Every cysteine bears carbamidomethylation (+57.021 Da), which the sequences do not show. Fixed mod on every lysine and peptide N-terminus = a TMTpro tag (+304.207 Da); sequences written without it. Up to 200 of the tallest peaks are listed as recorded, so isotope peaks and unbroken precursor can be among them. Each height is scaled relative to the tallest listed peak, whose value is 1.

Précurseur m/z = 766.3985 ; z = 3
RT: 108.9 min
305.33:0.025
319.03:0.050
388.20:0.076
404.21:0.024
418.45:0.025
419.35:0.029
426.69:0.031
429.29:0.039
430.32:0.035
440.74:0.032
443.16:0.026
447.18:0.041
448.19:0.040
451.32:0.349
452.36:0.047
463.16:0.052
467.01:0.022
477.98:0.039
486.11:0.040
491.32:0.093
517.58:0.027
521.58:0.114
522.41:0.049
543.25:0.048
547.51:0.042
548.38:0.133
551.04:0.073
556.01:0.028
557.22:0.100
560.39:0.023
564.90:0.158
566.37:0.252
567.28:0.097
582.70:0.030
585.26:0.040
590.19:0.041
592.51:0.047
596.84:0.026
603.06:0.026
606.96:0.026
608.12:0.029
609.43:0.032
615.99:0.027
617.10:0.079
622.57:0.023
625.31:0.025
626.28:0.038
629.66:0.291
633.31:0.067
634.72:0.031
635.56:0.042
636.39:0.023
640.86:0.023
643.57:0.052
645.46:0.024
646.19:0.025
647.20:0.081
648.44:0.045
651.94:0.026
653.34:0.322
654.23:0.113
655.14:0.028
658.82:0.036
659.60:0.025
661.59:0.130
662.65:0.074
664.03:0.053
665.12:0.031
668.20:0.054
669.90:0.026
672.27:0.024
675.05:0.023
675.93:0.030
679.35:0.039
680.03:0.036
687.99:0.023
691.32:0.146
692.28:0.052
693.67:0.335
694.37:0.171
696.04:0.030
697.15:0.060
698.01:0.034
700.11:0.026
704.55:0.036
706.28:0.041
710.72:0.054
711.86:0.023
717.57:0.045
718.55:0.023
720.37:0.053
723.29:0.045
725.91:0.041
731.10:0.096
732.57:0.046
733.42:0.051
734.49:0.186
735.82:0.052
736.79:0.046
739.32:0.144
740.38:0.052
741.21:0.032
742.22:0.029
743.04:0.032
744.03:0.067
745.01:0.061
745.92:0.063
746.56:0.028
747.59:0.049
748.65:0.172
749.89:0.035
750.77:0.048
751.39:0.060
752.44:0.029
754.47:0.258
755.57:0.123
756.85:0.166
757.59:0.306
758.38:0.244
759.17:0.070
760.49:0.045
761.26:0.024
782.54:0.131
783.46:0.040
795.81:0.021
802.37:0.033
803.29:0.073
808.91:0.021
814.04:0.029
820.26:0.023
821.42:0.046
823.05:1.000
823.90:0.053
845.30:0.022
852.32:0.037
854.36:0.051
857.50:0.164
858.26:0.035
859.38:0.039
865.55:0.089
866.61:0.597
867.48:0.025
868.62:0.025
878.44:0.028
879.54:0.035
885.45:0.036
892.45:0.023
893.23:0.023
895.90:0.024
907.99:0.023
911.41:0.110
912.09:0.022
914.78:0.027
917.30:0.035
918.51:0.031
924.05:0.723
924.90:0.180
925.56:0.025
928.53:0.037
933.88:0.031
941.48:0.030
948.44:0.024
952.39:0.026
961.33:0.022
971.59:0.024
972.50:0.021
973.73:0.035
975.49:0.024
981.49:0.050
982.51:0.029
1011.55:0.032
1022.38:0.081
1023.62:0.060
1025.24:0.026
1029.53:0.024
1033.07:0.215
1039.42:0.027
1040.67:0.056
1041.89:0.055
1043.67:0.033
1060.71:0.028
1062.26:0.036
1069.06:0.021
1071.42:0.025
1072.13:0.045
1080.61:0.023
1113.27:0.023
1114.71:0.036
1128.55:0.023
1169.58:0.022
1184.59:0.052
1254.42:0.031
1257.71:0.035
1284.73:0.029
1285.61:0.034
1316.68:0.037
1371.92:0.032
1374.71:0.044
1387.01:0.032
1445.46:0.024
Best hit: HTPLVEFEEEESDK
Match probability: 0.99
Chemical formula: C89[13C]14H159N19[15N]4O35 | Precursor mass error: +0.7 ppm | Bonds covered: 9 of 13 | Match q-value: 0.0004 | Species: Homo sapiens
Ions assigned:
- y1, 451.32
- y1 isotope, 452.36
- b6++, 491.32
- b2, 543.25
- y2-H2O, 548.38
- b7++, 564.90
- y2, 566.37
- y2 isotope, 567.28
- b8++, 629.66
- y3, 653.34
- y3 isotope, 654.23
- b9++, 693.67
- y4, 782.54
- y4 isotope, 783.46
- b11++, 823.05
- b12-H2O++, 857.50
- b12++, 866.61
- y5, 911.41
- b13++, 924.05
- b6, 981.49
- b6 isotope, 982.51
- y6-H2O, 1022.38
- b7, 1128.55
- y7, 1169.58
- b8, 1257.71
- y8, 1316.68

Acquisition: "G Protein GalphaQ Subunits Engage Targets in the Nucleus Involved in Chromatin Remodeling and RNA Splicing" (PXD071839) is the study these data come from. The sample was obtained from Homo sapiens. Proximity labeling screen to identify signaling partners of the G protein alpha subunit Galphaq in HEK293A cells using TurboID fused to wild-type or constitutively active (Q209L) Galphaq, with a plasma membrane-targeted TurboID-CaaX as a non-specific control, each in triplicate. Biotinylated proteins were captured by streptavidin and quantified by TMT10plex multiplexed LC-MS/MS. The sample: strain: HEK293A; material: cells; extract: streptavidin pulldown of biotinylated proteins; multiplexed conditions: Galphaq(Q209L)-TurboID, Galphaq(wild type)-TurboID, TurboID-CaaX control. Enzyme: trypsin. Acquisition details: instrument Orbitrap Fusion, fragmentation CID. Low-resolution MS/MS; allow 0.5 m/z on fragment masses.